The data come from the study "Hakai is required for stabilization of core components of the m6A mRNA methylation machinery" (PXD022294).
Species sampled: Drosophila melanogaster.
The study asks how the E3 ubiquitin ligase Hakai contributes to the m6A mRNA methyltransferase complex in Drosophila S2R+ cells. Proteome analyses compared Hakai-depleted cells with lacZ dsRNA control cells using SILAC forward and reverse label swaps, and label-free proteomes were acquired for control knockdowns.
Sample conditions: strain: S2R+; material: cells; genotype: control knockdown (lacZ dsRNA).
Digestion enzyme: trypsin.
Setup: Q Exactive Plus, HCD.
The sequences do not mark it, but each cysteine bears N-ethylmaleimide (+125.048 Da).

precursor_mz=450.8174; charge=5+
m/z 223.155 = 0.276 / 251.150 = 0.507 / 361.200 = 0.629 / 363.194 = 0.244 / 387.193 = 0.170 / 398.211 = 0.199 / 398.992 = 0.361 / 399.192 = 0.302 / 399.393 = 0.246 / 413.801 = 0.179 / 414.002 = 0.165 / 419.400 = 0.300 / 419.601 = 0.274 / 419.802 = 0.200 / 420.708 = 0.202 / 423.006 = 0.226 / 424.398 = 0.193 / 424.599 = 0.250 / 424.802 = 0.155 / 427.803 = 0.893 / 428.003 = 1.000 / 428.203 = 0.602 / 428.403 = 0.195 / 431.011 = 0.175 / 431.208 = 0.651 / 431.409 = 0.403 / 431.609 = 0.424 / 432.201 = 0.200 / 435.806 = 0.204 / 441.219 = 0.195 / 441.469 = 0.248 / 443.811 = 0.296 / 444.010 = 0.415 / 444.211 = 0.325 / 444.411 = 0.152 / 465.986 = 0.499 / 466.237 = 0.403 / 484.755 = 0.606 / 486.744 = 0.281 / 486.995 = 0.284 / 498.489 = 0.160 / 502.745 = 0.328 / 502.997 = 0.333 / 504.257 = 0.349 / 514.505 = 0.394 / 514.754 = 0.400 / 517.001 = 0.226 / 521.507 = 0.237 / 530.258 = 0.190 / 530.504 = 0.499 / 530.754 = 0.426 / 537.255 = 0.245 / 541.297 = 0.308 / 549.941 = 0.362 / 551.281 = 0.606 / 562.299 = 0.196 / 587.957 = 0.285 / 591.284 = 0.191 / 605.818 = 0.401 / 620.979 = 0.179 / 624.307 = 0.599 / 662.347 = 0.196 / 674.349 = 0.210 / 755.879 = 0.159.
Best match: NQM[+15.9949]VNHYHEIKDREHQR [0.99]
Modifications: oxidation on M3
Chemical formula: C93H144N34O30S
Theoretical neutral mass: 2249.0508 Da
Cleavages seen: 10 of 16
Species: Drosophila melanogaster
Measured neutral mass: 2249.051 Da
Assigned peaks: {"y8(3+)": 361.200, "y5(2+)": 363.194, "y6(2+)": 420.708, "y7(2+)": 484.755, "y11(3+)": 504.257, "y8(2+)": 541.297, "y12(3+)": 549.941, "y13(3+)": 587.957, "y9(2+)": 605.818, "y14(3+)": 620.979, "y10(2+)": 674.349, "y11(2+)": 755.879}